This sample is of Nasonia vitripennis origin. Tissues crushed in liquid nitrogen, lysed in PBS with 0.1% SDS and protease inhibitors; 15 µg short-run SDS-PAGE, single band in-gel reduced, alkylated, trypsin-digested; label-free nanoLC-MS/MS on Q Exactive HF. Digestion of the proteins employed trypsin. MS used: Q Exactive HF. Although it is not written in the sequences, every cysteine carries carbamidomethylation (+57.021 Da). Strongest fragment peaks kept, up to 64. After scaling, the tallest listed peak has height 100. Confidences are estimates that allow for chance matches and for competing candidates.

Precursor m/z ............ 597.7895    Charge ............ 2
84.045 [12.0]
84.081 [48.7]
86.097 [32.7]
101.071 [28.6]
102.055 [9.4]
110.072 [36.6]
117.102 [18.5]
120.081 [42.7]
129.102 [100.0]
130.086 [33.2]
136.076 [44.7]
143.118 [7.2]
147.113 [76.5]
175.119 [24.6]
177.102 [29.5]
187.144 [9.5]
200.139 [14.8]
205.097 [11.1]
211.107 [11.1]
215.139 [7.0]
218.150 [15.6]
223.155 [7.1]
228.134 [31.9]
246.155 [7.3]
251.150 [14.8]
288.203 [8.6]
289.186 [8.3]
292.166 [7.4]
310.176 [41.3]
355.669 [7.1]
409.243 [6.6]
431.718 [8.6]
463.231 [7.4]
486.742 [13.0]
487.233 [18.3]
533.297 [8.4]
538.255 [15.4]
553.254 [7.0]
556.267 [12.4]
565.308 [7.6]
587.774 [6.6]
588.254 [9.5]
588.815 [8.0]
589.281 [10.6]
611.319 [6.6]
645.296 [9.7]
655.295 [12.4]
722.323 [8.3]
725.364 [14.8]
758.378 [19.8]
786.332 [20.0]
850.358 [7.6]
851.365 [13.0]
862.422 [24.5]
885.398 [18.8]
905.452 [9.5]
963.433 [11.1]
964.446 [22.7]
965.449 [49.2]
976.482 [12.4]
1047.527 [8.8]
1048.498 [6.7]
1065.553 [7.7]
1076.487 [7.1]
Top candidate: GFQHNAMVYK (confidence 0.99)
Mods: none | Formula: C54H79N15O14S | Calculated monoisotopic mass: 1193.5652 Da | Mass error: -0.6 ppm
What each peak is:
84.045,Imm-Q-NH3
84.081,Imm-K-NH3
101.071,Imm-Q
110.072,Imm-H
120.081,Imm-F
129.102,y1-H2O+
130.086,y1-NH3+
136.076,Imm-Y
147.113,y1+
177.102,a2+
205.097,b2+
292.166,y2-H2O+
310.176,y2+
409.243,y3+
431.718,y7++
487.233,y8-NH3++
589.281,precursor-NH3++
611.319,y5+
655.295,b6+
725.364,y6+
786.332,b7+
862.422,y7+
885.398,b8+